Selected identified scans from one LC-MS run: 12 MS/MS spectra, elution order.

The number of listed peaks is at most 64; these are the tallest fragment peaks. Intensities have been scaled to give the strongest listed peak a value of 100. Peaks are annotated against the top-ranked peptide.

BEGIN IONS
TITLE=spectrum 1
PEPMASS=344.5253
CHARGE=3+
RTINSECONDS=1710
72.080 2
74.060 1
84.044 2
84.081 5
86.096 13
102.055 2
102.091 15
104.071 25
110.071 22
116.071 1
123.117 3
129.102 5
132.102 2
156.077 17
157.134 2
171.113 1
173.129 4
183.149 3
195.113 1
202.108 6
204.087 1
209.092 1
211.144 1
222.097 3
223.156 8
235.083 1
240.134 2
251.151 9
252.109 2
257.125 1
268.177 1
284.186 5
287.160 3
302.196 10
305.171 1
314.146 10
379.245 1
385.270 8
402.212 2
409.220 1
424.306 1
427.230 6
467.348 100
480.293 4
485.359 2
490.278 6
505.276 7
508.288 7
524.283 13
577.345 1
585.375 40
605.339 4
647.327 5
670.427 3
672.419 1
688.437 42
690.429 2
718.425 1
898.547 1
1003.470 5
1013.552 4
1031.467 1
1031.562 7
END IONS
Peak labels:
| m/z | ion |
|---|---|
| 74.06 | Imm-T |
| 84.04 | Imm-E-H2O |
| 84.08 | Imm-K-NH3 |
| 86.10 | Imm-L/I |
| 102.06 | Imm-E |
| 110.07 | Imm-H |
| 156.08 | y1+ |
| 223.16 | a2+ |
| 251.15 | b2+ |
| 257.13 | y2+ |
| 314.15 | y3+ |
| 379.25 | b3+ |
| 409.22 | y4-H2O+ |
| 427.23 | y4+ |
| 480.29 | a4+ |
| 490.28 | b4-H2O+ |
| 508.29 | b4+ |
| 524.28 | y5+ |
| 577.35 | a5+ |
| 605.34 | b5+ |
| 690.43 | a6+ |
| 718.43 | b6+ |
| 1031.56 | p+ |
Candidates: {"HIKEPLGTH": 0.99}
Precursor mass error: -1.8 ppm | Backbone bonds with an ion: 7 of 8 | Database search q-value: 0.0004 | Taxon: Homo sapiens | Precursor neutral mass: 1030.554 Da | Order not shown by the fragments: H1-I2

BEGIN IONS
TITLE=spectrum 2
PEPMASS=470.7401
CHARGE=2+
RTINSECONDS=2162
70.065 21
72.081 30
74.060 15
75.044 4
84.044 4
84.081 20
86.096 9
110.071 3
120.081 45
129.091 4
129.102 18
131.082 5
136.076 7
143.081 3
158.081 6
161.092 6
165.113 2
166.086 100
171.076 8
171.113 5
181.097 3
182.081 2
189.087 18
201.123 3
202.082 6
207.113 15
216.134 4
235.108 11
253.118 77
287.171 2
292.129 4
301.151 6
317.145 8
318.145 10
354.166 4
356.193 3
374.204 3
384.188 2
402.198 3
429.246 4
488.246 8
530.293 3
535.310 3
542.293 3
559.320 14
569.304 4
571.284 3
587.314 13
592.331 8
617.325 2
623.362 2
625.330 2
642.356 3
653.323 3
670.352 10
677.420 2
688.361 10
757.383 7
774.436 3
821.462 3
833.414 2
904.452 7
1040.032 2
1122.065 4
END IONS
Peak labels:
| m/z | ion |
|---|---|
| 72.08 | Imm-V |
| 74.06 | Imm-T |
| 84.08 | Imm-K-NH3 |
| 120.08 | Imm-F |
| 131.08 | a2+ |
| 161.09 | internal TS-CO |
| 166.09 | y1+ |
| 171.08 | internal TS-H2O |
| 189.09 | internal TS |
| 201.12 | internal VT |
| 202.08 | internal SN |
| 216.13 | internal SK |
| 235.11 | y2-H2O+ |
| 253.12 | y2+ |
| 287.17 | b3+ |
| 301.15 | internal SNV |
| 354.17 | y3+ |
| 356.19 | b4-H2O+ |
| 374.20 | b4+ |
| 402.20 | internal SNVT |
| 429.25 | internal KSNV |
| 488.25 | b5+ |
| 559.32 | a6+ |
| 569.30 | b6-H2O+ |
| 587.31 | b6+ |
| 670.35 | b7-H2O+ |
| 688.36 | b7+ |
| 757.38 | b8-H2O+ |
Candidates: {"ASKSNVTSF": 0.95}
Precursor mass error: -0.5 ppm | Backbone bonds with an ion: 6 of 8 | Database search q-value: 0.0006 | Taxon: Homo sapiens | Precursor neutral mass: 939.466 Da | Order not shown by the fragments: A1-K3

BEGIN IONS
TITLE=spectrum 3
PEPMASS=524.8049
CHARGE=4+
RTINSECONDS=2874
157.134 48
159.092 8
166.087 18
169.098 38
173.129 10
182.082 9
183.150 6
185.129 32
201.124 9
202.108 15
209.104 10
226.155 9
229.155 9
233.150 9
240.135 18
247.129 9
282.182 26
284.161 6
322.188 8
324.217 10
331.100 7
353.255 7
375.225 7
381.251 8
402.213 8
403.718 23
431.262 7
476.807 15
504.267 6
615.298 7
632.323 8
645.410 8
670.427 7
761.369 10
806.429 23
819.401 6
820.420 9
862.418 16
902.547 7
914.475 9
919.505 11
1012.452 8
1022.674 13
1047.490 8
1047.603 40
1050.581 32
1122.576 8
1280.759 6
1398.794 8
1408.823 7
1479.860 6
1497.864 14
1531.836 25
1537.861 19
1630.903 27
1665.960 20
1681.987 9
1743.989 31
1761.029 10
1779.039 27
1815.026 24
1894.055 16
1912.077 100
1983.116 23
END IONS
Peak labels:
| m/z | ion |
|---|---|
| 157.13 | a2+ |
| 169.10 | internal AP |
| 173.13 | internal VT-CO |
| 185.13 | b2+ |
| 201.12 | internal VT |
| 240.14 | internal APA |
| 247.13 | y2+ |
| 282.18 | b3+ |
| 375.23 | y3+ |
| 381.25 | internal PALV |
| 504.27 | y4+ |
| 615.30 | y5-NH3+ |
| 632.32 | y5+ |
| 761.37 | y6+ |
| 862.42 | y7+ |
| 1531.84 | y13+ |
| 1630.90 | y14+ |
| 1743.99 | y15+ |
| 1815.03 | y16+ |
| 1894.06 | y17-H2O+ |
| 1912.08 | y17+ |
| 1983.12 | y18+ |
Candidates: {"IAPALVSKKLNVTEQEKID": 0.99}
Precursor mass error: +0.8 ppm | Backbone bonds with an ion: 12 of 18 | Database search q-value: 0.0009 | Taxon: Homo sapiens | Precursor neutral mass: 2095.190 Da | Order not shown by the fragments: S7-V12, I18-D19

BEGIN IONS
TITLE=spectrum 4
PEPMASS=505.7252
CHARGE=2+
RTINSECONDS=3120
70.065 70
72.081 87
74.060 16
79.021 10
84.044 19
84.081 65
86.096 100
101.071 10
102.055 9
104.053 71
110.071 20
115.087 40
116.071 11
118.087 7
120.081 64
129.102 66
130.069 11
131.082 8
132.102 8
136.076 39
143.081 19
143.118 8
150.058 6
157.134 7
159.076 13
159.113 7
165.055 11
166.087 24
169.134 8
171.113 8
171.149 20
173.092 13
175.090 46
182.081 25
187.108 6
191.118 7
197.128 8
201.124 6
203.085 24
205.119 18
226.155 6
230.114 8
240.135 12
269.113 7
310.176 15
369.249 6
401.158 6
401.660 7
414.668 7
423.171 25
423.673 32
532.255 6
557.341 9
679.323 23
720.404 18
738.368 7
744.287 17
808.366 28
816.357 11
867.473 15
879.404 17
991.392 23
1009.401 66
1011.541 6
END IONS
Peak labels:
| m/z | ion |
|---|---|
| 70.07 | Imm-P |
| 84.04 | Imm-E-H2O |
| 102.06 | Imm-E |
| 104.05 | Imm-M |
| 120.08 | Imm-F |
| 150.06 | y1+ |
| 175.09 | a2+ |
| 203.09 | b2+ |
| 532.26 | y4+ |
| 679.32 | y5+ |
| 808.37 | y6+ |
| 879.40 | y7+ |
Candidates: {"MAEFRPEM": 0.99}
Precursor mass error: -0.3 ppm | Backbone bonds with an ion: 5 of 7 | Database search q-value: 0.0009 | Taxon: Homo sapiens | Precursor neutral mass: 1009.436 Da | Order not shown by the fragments: R5-E7

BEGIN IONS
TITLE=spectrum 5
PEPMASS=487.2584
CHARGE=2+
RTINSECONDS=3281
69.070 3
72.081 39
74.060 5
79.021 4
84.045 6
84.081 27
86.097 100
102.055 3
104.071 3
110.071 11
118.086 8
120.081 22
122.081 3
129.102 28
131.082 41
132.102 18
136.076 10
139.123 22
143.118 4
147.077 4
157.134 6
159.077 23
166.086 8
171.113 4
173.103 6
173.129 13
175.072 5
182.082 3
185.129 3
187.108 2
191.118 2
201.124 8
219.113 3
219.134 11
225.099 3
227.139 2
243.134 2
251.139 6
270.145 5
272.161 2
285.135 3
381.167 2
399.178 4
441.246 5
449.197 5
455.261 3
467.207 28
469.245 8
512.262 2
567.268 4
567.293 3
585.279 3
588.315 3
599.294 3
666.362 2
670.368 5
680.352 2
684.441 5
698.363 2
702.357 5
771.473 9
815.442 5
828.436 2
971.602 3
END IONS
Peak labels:
| m/z | ion |
|---|---|
| 72.08 | Imm-V |
| 86.10 | Imm-L/I |
| 110.07 | Imm-H |
| 118.09 | y1+ |
| 120.08 | Imm-F |
| 131.08 | a2+ |
| 157.13 | internal AI-CO |
| 159.08 | b2+ |
| 185.13 | internal AI |
| 187.11 | internal SV |
| 225.10 | internal HS |
| 272.16 | b3+ |
| 285.14 | internal FH |
| 399.18 | internal NFH |
| 441.25 | y4+ |
| 512.26 | internal INFH |
| 588.32 | y5+ |
| 702.36 | y6+ |
| 815.44 | y7+ |
Candidates: {"SAINFHSVV": 0.99}
Precursor mass error: -0.6 ppm | Backbone bonds with an ion: 5 of 8 | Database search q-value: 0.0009 | Taxon: Homo sapiens | Precursor neutral mass: 972.502 Da | Order not shown by the fragments: S1-A2, H6-V8

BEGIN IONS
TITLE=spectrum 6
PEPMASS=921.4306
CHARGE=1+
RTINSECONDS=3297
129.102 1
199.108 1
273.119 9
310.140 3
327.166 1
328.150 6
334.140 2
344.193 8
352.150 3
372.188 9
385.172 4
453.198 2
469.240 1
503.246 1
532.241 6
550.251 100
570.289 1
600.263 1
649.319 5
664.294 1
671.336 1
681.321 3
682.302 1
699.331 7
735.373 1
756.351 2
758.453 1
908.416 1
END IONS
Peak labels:
| m/z | ion |
|---|---|
| 199.11 | internal PT |
| 273.12 | b3+ |
| 310.14 | internal PTE-H2O |
| 328.15 | internal PTE |
| 334.14 | y3-H2O+ |
| 344.19 | a4+ |
| 352.15 | y3+ |
| 372.19 | b4+ |
| 385.17 | internal PTEG |
| 453.20 | y4+ |
| 469.24 | b5+ |
| 532.24 | y5-H2O+ |
| 550.25 | y5+ |
| 570.29 | b6+ |
| 649.32 | y6+ |
| 671.34 | a7+ |
| 681.32 | b7-H2O+ |
| 682.30 | b7-NH3+ |
| 699.33 | b7+ |
| 756.35 | b8+ |
Candidates: {"SANVPTEGF": 0.99}
Precursor mass error: -0.7 ppm | Backbone bonds with an ion: 6 of 8 | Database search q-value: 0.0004 | Taxon: Homo sapiens | Precursor neutral mass: 920.423 Da | Order not shown by the fragments: S1-N3

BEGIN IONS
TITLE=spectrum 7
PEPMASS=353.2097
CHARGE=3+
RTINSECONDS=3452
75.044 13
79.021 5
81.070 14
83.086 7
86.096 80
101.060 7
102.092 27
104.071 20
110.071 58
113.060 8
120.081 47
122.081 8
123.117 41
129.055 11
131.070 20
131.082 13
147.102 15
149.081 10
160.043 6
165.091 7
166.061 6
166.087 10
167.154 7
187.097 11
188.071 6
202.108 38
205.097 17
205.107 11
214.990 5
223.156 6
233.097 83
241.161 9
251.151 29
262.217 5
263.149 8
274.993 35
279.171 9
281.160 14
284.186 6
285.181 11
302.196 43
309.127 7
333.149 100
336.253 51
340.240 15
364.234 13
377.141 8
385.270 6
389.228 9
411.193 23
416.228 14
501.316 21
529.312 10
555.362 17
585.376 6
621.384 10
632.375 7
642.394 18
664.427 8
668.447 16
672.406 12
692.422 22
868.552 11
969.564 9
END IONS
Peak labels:
| m/z | ion |
|---|---|
| 86.10 | Imm-L/I |
| 110.07 | Imm-H |
| 120.08 | Imm-F |
| 131.08 | a2+ |
| 166.09 | y1+ |
| 279.17 | y2+ |
| 364.23 | internal LIH |
| 416.23 | b4+ |
| 501.32 | a5+ |
| 529.31 | b5+ |
| 642.39 | b6+ |
Candidates: {"SARTLIHLF": 0.99}
Precursor mass error: -0.7 ppm | Backbone bonds with an ion: 5 of 8 | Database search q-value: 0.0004 | Taxon: Homo sapiens | Precursor neutral mass: 1056.607 Da | Order not shown by the fragments: S1-T4

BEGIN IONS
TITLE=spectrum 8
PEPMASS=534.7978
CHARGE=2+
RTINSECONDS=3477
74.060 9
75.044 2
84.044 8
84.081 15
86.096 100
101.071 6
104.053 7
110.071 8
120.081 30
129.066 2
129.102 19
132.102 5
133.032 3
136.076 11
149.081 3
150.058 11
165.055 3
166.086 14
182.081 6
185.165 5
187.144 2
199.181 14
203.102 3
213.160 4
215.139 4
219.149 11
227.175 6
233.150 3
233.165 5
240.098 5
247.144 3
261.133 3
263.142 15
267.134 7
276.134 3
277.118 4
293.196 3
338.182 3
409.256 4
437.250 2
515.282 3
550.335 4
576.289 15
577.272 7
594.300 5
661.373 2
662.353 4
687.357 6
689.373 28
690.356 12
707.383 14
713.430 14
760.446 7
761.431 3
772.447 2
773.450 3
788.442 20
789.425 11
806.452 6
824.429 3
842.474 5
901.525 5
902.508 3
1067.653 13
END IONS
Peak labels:
| m/z | ion |
|---|---|
| 84.04 | Imm-Q-NH3 |
| 86.10 | Imm-L/I |
| 101.07 | a1+ |
| 104.05 | Imm-M |
| 110.07 | Imm-H |
| 150.06 | y1+ |
| 185.17 | internal LV-CO |
| 213.16 | internal LV |
| 240.10 | b2-NH3+ |
| 263.14 | y2+ |
| 338.18 | internal ISH |
| 437.25 | internal SHLV |
| 576.29 | b5-H2O+ |
| 577.27 | b5-NH3+ |
| 594.30 | b5+ |
| 689.37 | b6-H2O+ |
| 690.36 | b6-NH3+ |
| 707.38 | b6+ |
| 788.44 | b7-H2O+ |
| 789.43 | b7-NH3+ |
| 806.45 | b7+ |
| 901.53 | b8-H2O+ |
| 902.51 | b8-NH3+ |
Candidates: {"QQISHLVIM": 0.99}
Precursor mass error: +1.2 ppm | Backbone bonds with an ion: 4 of 8 | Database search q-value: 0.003 | Taxon: Homo sapiens | Precursor neutral mass: 1067.581 Da | Order not shown by the fragments: Q1-H5

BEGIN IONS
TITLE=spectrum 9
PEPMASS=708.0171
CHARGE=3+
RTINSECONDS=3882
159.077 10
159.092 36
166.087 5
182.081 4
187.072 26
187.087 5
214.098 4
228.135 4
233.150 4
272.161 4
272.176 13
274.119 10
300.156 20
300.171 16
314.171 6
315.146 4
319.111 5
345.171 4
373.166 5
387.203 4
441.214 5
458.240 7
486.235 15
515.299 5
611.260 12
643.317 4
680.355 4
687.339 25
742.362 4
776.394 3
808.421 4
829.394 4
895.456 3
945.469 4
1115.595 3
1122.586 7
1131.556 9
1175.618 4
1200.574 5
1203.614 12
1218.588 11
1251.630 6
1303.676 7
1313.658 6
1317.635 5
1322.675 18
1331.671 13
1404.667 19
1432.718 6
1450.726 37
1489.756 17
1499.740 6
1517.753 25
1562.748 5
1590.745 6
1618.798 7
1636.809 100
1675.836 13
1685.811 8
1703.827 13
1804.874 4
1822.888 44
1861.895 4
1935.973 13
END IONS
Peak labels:
| m/z | ion |
|---|---|
| 159.08 | a2+ |
| 159.09 | Imm-W |
| 187.07 | b2+ |
| 233.15 | y2+ |
| 272.16 | a3+ |
| 272.18 | internal LW-CO |
| 274.12 | internal SW |
| 300.16 | b3+ |
| 300.17 | internal LW |
| 315.15 | internal WQ |
| 345.17 | internal WW-CO |
| 373.17 | internal WW |
| 387.20 | internal SWI |
| 458.24 | a4+ |
| 486.24 | b4+ |
| 515.30 | internal KSWI |
| 808.42 | y7+ |
| 895.46 | y8+ |
| 1122.59 | y10+ |
| 1251.63 | y11+ |
| 1322.68 | y12+ |
| 1432.72 | y13-H2O+ |
| 1450.73 | y13+ |
| 1618.80 | y14-H2O+ |
| 1636.81 | y14+ |
| 1685.81 | b15-H2O+ |
| 1703.83 | b15+ |
| 1804.87 | y15-H2O+ |
| 1822.89 | y15+ |
| 1935.97 | y16+ |
Candidates: {"GELWWQAERASSSKSWIT": 0.99}
Precursor mass error: +0.7 ppm | Backbone bonds with an ion: 11 of 17 | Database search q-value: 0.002 | Taxon: Homo sapiens | Precursor neutral mass: 2121.029 Da | Order not shown by the fragments: G1-E2, R9-A10, S12-S15, I17-T18

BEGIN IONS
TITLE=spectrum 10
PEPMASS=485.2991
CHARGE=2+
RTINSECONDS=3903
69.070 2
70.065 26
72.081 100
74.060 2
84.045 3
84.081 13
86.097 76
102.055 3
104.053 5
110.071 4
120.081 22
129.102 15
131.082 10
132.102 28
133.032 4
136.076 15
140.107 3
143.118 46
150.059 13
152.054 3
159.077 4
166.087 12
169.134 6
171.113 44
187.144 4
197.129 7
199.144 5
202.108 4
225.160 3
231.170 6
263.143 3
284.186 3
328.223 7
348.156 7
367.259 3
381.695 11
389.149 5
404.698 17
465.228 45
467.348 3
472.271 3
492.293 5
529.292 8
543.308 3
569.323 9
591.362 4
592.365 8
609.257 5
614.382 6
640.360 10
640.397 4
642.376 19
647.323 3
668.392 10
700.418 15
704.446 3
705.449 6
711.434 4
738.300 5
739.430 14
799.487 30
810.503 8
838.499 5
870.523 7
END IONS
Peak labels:
| m/z | ion |
|---|---|
| 70.07 | Imm-P |
| 72.08 | Imm-V |
| 86.10 | Imm-L/I |
| 132.10 | y1+ |
| 143.12 | a2+ |
| 169.13 | internal PV-CO |
| 171.11 | b2+ |
| 197.13 | internal PV |
| 231.17 | y2+ |
| 328.22 | y3+ |
| 472.27 | internal VCRI |
| 529.29 | b5+ |
| 614.38 | a6+ |
| 642.38 | b6+ |
| 700.42 | y6+ |
| 711.43 | a7+ |
| 739.43 | b7+ |
| 799.49 | y7+ |
| 810.50 | a8+ |
| 838.50 | b8+ |
| 870.52 | y8+ |
Candidates: {"VAVCRIPVL": 0.99}
Precursor mass error: -0.5 ppm | Backbone bonds with an ion: 7 of 8 | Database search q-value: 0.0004 | Taxon: Homo sapiens | Precursor neutral mass: 968.584 Da | Order not shown by the fragments: C4-R5

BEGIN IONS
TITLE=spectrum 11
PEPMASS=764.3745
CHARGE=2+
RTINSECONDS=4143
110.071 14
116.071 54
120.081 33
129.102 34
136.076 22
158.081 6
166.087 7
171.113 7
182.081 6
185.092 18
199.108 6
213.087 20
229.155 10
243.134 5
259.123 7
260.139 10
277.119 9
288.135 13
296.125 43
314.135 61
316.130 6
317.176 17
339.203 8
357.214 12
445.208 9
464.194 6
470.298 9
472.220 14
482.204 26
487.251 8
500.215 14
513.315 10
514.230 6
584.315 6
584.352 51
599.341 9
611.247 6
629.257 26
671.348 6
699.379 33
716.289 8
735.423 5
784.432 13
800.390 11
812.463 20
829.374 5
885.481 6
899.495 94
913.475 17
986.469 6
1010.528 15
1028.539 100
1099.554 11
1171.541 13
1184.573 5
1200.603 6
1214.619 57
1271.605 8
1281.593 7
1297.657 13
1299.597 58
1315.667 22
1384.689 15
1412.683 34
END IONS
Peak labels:
| m/z | ion |
|---|---|
| 116.07 | y1+ |
| 171.11 | internal PT-CO |
| 185.09 | a2+ |
| 199.11 | internal PT |
| 213.09 | b2+ |
| 229.16 | y2+ |
| 260.14 | internal TW-CO |
| 288.14 | internal TW |
| 296.13 | b3-H2O+ |
| 314.14 | b3+ |
| 316.13 | internal WE |
| 339.20 | y3-H2O+ |
| 357.21 | y3+ |
| 472.22 | a4+ |
| 482.20 | b4-H2O+ |
| 500.22 | b4+ |
| 513.32 | y4+ |
| 514.23 | internal PTWE |
| 584.35 | y5+ |
| 611.25 | b5-H2O+ |
| 629.26 | b5+ |
| 699.38 | y6+ |
| 716.29 | b6+ |
| 812.46 | y7+ |
| 829.37 | b7+ |
| 899.50 | y8+ |
| 1010.53 | y9-H2O+ |
| 1028.54 | y9+ |
| 1171.54 | b10+ |
| 1214.62 | y10+ |
| 1271.61 | a11+ |
| 1281.59 | b11-H2O+ |
| 1297.66 | y11-H2O+ |
| 1299.60 | b11+ |
| 1315.67 | y11+ |
| 1384.69 | a12+ |
| 1412.68 | b12+ |
Candidates: {"DPTWESLDARQLP": 0.99}
Precursor mass error: -1.4 ppm | Backbone bonds with an ion: 11 of 12 | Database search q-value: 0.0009 | Taxon: Homo sapiens | Precursor neutral mass: 1526.734 Da | Order not shown by the fragments: D1-P2

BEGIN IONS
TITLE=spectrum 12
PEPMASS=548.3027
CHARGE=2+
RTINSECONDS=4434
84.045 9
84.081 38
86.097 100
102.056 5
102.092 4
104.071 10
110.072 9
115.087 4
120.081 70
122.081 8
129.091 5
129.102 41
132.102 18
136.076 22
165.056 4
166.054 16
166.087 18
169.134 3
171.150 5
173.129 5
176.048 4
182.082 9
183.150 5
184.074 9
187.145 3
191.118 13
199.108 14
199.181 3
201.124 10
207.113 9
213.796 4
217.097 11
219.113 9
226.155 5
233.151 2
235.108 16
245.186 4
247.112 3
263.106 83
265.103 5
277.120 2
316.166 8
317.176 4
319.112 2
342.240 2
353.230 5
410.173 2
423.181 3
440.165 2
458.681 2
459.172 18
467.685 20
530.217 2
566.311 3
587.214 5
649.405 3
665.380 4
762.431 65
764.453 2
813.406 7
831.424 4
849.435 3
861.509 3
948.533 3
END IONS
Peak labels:
| m/z | ion |
|---|---|
| 120.08 | Imm-F |
| 166.09 | y1+ |
| 207.11 | a2+ |
| 217.10 | b2-H2O+ |
| 235.11 | b2+ |
| 316.17 | b3-H2O+ |
| 353.23 | internal PVR |
| 566.31 | y4+ |
| 665.38 | y5+ |
| 762.43 | y6+ |
| 861.51 | y7+ |
| 948.53 | y8+ |
Candidates: {"FSVPVRPFF": 0.99}
Precursor mass error: -0.4 ppm | Backbone bonds with an ion: 6 of 8 | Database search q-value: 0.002 | Precursor neutral mass: 1094.591 Da | Order not shown by the fragments: R6-F8

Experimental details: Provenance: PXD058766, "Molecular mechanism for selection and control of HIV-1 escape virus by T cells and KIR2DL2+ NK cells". The study covers Homo sapiens and Human immunodeficiency virus 1. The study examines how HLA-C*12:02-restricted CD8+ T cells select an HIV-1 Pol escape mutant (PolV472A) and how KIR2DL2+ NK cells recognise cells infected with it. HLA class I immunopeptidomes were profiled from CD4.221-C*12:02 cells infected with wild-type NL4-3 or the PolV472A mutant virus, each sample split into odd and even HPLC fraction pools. Recorded for this sample: strain: CD4.221-C*12:02; material: B lymphoblastoid cells; treatment: HIV-1 NL4-3 PolV472A infection; genotype: virus Pol V472A mutant; time: 3 days post infection; extract: HLA class I peptides (W6/32 immunoprecipitation); fraction: even fraction pool. Protease treatment was omitted before the peptides were measured. What were the spectra measured on? Q Exactive HF.